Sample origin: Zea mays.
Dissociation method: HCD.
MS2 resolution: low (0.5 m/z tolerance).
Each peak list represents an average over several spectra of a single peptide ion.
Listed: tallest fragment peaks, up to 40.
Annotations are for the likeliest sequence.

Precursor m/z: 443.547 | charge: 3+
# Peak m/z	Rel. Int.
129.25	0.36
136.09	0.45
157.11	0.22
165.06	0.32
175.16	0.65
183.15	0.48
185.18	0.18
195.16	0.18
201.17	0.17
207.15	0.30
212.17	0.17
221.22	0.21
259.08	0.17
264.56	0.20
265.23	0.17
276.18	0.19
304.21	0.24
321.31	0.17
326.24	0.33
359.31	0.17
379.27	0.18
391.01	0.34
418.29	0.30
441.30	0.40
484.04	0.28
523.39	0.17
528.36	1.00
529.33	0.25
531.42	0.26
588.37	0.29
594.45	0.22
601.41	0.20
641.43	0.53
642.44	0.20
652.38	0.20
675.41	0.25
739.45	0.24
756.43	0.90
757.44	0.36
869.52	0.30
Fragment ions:
- 175.16: y1 +R
- 304.21: y2 +E
- 441.30: y3 +H
- 221.22: y3^2
- 528.36: y4 +S
- 641.43: y5 +L
- 321.31: y5^2
- 756.43: y6 +D
- 869.52: y7 +I
- 484.04: y8^2 +P
- 276.18: b2 +M(+15.99)Q
- 157.11: y1-18
- 739.45: y6-17
- 259.08: b2-17
- 529.33: y4 iso1
- 642.44: y5 iso1
- 757.44: y6 iso1
Leading candidate: M(+15.99)QSPIDLSHER (confident)
Modified residues: oxidation on M1
Calculated mass: 1327.6190 Da
Matched intensity: 52%
Backbone bonds with an ion: 9 of 10
Order not fixed by the main ion series: M1-Q2